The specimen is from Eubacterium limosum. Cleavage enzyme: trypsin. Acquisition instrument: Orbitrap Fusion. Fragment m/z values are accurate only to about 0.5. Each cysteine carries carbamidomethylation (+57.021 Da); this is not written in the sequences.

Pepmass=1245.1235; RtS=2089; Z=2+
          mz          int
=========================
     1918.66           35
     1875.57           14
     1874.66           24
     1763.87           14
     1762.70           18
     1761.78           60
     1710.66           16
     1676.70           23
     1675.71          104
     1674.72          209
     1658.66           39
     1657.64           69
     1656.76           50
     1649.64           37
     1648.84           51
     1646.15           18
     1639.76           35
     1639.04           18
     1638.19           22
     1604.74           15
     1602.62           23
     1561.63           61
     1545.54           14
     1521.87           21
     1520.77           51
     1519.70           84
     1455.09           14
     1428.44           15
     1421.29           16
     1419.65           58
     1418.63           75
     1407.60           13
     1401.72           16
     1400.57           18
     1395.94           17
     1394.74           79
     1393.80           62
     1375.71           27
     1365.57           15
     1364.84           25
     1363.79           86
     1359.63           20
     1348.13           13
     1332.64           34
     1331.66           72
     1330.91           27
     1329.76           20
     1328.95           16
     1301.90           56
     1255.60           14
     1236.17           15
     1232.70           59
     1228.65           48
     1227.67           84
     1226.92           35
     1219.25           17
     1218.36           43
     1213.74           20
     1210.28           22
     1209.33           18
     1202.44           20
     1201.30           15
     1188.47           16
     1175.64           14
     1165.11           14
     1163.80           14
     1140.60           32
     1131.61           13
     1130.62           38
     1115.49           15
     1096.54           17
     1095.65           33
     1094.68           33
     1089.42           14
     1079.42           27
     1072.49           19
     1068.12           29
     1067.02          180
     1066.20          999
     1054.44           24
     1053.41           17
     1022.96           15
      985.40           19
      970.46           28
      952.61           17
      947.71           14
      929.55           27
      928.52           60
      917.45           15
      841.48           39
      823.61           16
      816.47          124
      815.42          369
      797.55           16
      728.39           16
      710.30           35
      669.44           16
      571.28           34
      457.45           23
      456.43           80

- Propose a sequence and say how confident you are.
  EQAASQILETSSNSDLPFDPIVK
Reliability: 0.99

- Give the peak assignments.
  815.42 y7; 1674.72 b16; 816.47 y7 iso1; 1675.71 b16 iso1; 1227.67 y11-NH3 or b12-H2O; 1519.70 y14; 1331.66 y12; 1657.64 b16-NH3; 1561.63 b15; 928.52 y8; 1761.78 y16; 1648.84 y15; 1520.77 y14 iso1; 1656.76 b16-H2O; 841.48 b8; 1658.66 b16-NH3 iso1; 1130.62 y10; 710.30 b7-H2O; 1332.64 y12 iso1; 571.28 y5; 1140.60 b11-H2O; 970.46 b9; 929.55 y8 iso1; 1054.44 b10-NH3; 1359.63 b13; 1762.70 y16 iso1; 1131.61 y10 iso1

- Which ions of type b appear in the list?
  b8, b9, b13, b15 and b16.

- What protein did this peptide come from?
  Corrinoid activation enzyme RamQ (ramQ, P0DX10), residues 75 to 97 (other genes whose proteins hold it: 2).

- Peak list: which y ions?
  y5, y7, y8, y10, y12, y14, y15 and y16.

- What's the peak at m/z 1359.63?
  At m/z 1359.63: b13, corresponding to the first 13 residues (EQAASQILETSSN), charge 1+.